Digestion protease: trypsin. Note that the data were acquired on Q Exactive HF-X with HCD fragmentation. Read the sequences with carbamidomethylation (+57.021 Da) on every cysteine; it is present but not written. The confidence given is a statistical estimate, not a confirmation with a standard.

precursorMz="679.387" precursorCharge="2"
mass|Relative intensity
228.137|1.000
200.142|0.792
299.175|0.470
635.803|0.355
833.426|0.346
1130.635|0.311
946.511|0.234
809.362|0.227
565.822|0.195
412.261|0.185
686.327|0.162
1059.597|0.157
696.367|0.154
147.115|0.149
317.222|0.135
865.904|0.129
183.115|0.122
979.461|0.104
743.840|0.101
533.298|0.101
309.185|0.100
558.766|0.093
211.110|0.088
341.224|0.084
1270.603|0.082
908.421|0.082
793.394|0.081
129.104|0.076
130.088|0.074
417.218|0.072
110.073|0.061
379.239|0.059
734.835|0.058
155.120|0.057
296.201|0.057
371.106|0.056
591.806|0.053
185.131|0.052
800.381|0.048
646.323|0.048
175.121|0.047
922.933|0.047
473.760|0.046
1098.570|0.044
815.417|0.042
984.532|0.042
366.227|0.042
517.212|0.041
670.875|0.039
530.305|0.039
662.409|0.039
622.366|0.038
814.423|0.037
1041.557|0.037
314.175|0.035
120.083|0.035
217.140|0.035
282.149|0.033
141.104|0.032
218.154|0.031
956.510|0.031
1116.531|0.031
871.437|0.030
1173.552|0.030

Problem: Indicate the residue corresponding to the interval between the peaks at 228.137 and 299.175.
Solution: A gap of 71.038 fits alanine (A), residue mass 71.037.

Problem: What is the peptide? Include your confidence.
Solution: NIALIHYTDGIK 99%

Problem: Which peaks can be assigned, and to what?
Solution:
ion	m/z
Imm-H	110.073
y1-H2O	129.104
y1-NH3	130.088
y1	147.115
int. IA	185.131
a2	200.142
b2-NH3	211.110
b2	228.137
b3-NH3	282.149
b3	299.175
y3	317.222
b4	412.261
y7^2	417.218
y8^2	473.760
int. HYTD	517.212
y9^2	530.305
y5	533.298
y10^2	565.822
y11^2	622.366
b6	662.409
prec-NH3^2	670.875
y6	696.367
y7-H2O	815.417
y7	833.426
y8	946.511
b9	1041.557
y9	1059.597
b10	1098.570
y10	1130.635

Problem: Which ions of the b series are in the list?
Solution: b2, b3, b4, b6, b9 and b10.

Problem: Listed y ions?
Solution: y1, y3, y5, y6, y7, y8, y9, y10 and y11.

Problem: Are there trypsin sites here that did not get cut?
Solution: Missed sites: 0.